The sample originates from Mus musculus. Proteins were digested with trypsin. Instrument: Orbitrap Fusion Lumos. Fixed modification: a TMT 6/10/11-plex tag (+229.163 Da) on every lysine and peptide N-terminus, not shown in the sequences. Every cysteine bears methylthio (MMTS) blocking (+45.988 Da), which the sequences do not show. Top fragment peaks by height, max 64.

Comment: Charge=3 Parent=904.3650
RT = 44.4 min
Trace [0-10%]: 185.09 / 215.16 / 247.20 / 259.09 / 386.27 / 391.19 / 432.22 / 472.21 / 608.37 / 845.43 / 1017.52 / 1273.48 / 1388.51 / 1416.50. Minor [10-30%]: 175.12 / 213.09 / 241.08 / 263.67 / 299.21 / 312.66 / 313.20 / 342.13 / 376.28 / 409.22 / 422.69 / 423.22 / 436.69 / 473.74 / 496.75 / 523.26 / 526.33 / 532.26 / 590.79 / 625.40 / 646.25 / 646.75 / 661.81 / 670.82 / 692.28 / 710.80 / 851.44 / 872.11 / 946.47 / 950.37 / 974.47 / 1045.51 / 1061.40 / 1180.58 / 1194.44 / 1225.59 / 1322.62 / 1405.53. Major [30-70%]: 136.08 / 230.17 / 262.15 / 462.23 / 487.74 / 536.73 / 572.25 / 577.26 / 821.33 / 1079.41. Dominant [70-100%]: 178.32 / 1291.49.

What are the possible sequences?
RAS(+79.97)VCAEAYNPDEEEDDAESR - 99%

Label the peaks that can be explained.
y11 1291.49
b7++ 536.73
y4 462.23
y9 1079.41
y5 577.26
b8++ 572.25
b7-H3PO4++ 487.74
immonium Y 136.08
cleaved tag 230.17
y2 262.15
y7 821.33
y10 1194.44
b8-H3PO4 1045.51
y9-H2O 1061.40
b4-H3PO4++ 313.20
b3-H3PO4++ 263.67
y8 950.37
b8-H3PO4++ 523.26
y1 175.12
b10-H3PO4++ 661.81
b10-H3PO4 1322.62
internal PD 213.09
y6 692.28
b3-H3PO4 526.33
b7-H3PO4 974.47
y12 1405.53
b10++ 710.80
b5++ 436.69
b4-H3PO4 625.40
y11++ 13C 646.75
internal PDE 342.13
b6-H3PO4++ 423.22
b3++ 312.66
internal EE-H2O 241.08
y11++ 646.25
y12-NH3 1388.51
b6++ 472.21
b6-H3PO4 845.43
y3 391.19
internal PD-CO 185.09
b1 386.27
y11-H2O 1273.48
internal EE 259.09

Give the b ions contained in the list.
b1, b3, b5, b6, b7, b8 and b10.

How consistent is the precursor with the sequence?
Calculated m/z: 904.3648; error: +0.2 ppm.